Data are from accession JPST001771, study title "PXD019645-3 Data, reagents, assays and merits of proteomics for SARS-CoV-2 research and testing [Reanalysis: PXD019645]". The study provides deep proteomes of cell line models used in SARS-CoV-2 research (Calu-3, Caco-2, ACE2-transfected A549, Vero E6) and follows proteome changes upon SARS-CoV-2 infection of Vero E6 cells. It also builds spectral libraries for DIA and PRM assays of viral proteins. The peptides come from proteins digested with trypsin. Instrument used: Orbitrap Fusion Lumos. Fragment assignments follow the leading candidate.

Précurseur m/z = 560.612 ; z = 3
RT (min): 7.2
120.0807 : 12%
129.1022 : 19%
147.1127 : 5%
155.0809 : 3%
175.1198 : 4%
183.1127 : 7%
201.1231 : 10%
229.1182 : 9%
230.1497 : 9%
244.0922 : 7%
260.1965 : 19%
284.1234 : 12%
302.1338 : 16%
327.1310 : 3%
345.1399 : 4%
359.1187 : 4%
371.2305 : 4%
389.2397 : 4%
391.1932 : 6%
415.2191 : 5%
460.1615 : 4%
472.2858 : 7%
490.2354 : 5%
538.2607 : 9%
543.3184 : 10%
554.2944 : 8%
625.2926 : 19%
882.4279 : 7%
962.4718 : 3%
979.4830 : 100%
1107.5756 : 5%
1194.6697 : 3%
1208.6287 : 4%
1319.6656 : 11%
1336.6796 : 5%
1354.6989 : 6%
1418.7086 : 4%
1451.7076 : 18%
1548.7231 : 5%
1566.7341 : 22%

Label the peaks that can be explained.
979.4830 = y9, 1566.7341 = y14, 625.2926 = y5, 1451.7076 = y13, 120.0807 = imm(F), 1319.6656 = y12-NH3, 201.1231 = a2, 230.1497 = int(TK), 229.1182 = b2, 538.2607 = y4, 554.2944 = y10 2+, 882.4279 = y8, 244.0922 = int(DQ), 391.1932 = y3, 1548.7231 = y14-H2O, 1107.5756 = y10, 1336.6796 = y12, 175.1198 = y1, 345.1399 = int(DQT), 359.1187 = int(DDQ), 1208.6287 = y11, 155.0809 = int(PG), 327.1310 = int(DQT-H2O)

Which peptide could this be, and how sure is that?
LDDQTKPGSLSFSER, confident, 99%

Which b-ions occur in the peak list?
b2.

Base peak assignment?
m/z 979.4830, ion y9, the last 9 residues (PGSLSFSER), charge 1+.

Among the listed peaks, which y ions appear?
y1, y3, y4, y5, y8, y9, y10, y11, y12, y13 and y14.

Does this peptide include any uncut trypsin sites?
There are none.